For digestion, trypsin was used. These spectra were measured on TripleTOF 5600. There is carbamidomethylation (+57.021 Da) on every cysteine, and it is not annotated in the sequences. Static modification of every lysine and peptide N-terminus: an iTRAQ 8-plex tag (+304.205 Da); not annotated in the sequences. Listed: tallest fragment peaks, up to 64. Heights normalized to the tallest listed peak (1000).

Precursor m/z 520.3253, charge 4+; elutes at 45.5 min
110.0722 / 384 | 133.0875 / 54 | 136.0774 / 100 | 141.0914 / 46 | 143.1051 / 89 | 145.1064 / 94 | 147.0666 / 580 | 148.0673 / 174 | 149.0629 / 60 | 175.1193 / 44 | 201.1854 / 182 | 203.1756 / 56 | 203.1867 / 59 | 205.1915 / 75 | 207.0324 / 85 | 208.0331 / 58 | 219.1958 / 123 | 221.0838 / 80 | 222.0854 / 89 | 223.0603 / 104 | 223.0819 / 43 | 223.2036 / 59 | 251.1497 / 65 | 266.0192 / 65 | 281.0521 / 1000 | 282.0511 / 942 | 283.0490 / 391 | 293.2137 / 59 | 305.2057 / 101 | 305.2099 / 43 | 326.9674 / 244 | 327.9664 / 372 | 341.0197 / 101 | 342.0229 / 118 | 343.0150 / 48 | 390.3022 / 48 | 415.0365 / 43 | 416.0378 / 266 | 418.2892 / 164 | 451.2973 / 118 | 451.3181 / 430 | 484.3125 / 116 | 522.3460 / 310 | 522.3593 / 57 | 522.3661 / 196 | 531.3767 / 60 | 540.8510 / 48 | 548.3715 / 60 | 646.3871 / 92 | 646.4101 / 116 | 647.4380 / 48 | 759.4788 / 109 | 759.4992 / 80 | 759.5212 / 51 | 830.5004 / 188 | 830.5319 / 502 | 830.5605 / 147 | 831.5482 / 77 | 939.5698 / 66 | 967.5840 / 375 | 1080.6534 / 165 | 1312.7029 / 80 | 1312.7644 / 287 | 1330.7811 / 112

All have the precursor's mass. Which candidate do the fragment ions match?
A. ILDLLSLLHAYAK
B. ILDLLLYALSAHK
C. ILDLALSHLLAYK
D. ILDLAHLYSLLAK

D, peptide ILDLAHLYSLLAK. How many b and y ions does each candidate match? 6 for A, 5 for B, 6 for C and 10 for D.

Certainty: 99%
Identified fragments:
- b_5, 830.5319
- y_1, 451.3181
- imm. H, 110.0722
- b_6, 967.5840
- b_9-H2O, 1312.7644
- b_7, 1080.6534
- b_1, 418.2892
- b_3, 646.4101
- b_9, 1330.7811
- imm. Y, 136.0774
- b_4, 759.4992
- b_2, 531.3767
- y_2, 522.3593
- a_1, 390.3022